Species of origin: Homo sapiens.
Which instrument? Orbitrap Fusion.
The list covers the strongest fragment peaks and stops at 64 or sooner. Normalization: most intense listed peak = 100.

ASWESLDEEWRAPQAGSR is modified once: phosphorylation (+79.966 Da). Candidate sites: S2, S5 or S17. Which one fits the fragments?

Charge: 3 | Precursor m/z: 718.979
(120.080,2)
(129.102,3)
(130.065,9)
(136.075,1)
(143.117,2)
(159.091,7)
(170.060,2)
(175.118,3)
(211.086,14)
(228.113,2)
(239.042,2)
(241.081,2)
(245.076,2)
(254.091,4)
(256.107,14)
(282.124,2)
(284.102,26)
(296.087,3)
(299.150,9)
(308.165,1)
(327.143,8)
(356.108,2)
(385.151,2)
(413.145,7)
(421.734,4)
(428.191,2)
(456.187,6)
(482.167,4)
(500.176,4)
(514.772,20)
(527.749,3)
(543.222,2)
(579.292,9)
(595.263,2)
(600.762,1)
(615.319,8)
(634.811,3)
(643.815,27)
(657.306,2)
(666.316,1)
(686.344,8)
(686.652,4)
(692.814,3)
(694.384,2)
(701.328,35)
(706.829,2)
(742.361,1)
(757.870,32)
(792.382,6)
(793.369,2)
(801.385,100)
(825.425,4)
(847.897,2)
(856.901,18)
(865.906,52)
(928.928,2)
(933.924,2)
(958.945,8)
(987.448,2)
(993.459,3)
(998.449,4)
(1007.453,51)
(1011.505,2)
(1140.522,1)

So it is S2: AS[Phospho]WESLDEEWRAPQAGSR. y14^2+ at 801.385, y15^2+ at 865.906 and y16^2+ at 958.945: consistent with S2, not with S5. Placement on S2 fits y12^2+ at 701.328, y14^2+ at 801.385 and y15^2+ at 865.906; placement on S17 does not.

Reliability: firm
Peaks accounted for: 159.091 = imm. W | 175.118 = y1 | 239.042 = b2 | 245.076 = internal DE | 308.165 = y6^2+ | 327.143 = b3-H3PO4 | 421.734 = y8^2+ | 456.187 = b4-H3PO4 | 514.772 = y9^2+ | 543.222 = b5-H3PO4 | 579.292 = y10^2+ | 615.319 = y6 | 634.811 = y11-H2O^2+ | 643.815 = y11^2+ | 692.814 = y12-NH3^2+ | 701.328 = y12^2+ | 757.870 = y13^2+ | 792.382 = y14-H2O^2+ | 801.385 = y14^2+ | 825.425 = y8-NH3 | 856.901 = y15-H2O^2+ | 865.906 = y15^2+ | 958.945 = y16^2+ | 993.459 = y17-H3PO4^2+ | 1011.505 = y9-NH3